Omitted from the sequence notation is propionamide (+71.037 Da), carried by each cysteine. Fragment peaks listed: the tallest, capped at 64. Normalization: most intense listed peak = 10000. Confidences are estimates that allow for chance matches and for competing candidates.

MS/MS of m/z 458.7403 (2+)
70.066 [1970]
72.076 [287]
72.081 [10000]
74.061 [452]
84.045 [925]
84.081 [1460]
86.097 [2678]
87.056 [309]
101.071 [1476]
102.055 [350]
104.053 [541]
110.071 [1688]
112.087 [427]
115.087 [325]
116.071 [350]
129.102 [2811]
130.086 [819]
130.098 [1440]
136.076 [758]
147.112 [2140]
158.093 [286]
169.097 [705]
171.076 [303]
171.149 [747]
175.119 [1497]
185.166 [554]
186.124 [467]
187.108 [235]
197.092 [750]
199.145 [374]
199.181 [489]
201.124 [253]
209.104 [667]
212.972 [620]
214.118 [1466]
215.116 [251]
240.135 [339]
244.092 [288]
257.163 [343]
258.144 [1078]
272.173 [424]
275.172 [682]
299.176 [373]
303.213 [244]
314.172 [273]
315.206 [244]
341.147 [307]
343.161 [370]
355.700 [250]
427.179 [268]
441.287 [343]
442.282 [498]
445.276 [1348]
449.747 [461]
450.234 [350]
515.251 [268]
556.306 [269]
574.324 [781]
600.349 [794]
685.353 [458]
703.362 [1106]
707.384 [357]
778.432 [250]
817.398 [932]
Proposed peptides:
1. VNEEGIQK [0.99]
Mass error: -0.1 ppm
Intensity explained: 61%
Protein: Dihydroxyacetone phosphate acyltransferase (GNPAT, A4IF87)
Protein positions: 139-146
Taxon: Bos taurus
Assignments: y1+ +K 147.11; y2+ +Q 275.17; y4+ +GI 445.28; y5+ +E 574.32; y6+ +E 703.36; y7+ +N 817.40; b2+ +VN 214.12; b3+ +E 343.16; y1-H2O+ 129.10; y1-NH3+ 130.09; y2-H2O+ 257.16; y2-NH3+ 258.14; y5-H2O+ 556.31; y6-H2O+ 685.35; b2-NH3+ 197.09; a2+ 186.12; int. NE 244.09; imm. V 72.08; imm. E-H2O 84.05; imm. K-NH3 84.08; imm. L/I 86.10; imm. N 87.06; imm. Q 101.07; imm. E 102.06

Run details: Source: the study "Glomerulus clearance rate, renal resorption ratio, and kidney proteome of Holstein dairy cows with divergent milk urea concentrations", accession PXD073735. Source organism: Bos taurus. Sample details: strain: German Holstein; material: kidney cortex and medulla; medium: total mixed ration, 15% crude protein. Peptides were generated by digestion with trypsin. Tandem mass spectra were obtained on Q Exactive HF.